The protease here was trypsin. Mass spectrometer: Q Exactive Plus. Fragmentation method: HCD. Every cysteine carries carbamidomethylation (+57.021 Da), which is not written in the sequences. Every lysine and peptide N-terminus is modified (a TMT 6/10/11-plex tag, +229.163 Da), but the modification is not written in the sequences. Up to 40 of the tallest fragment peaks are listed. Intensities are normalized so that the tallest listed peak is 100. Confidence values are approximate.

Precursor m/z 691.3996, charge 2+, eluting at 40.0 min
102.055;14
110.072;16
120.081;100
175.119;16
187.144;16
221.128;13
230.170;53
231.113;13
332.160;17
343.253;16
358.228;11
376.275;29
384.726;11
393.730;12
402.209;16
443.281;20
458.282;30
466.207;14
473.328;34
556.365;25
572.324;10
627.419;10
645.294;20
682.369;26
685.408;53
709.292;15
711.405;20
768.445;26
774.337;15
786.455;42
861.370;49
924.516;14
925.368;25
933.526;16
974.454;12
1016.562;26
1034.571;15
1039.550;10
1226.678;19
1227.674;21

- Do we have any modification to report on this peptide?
  Negative.

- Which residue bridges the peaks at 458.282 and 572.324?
  The two peaks differ by 114.042; this matches asparagine (N), residue mass 114.043.

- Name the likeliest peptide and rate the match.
    IDNVGFMK, probability 99%

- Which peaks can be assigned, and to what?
  376.275: y1; 711.405: y4; 924.516: y6; 1039.550: y7; 343.253: b1; 458.282: b2; 572.324: b3; 120.081: imm(F); 230.170: cleaved tag
Probably co-isolated: VNIETFTISENESGM(ox)R, 3+, precursor 691.34. Ions: 175.119: y1; 443.281: b2; 466.207: y4; 556.365: b3; 685.408: b4; 709.292: y6; 786.455: b5; 925.368: y8; 933.526: b6; 1034.571: b7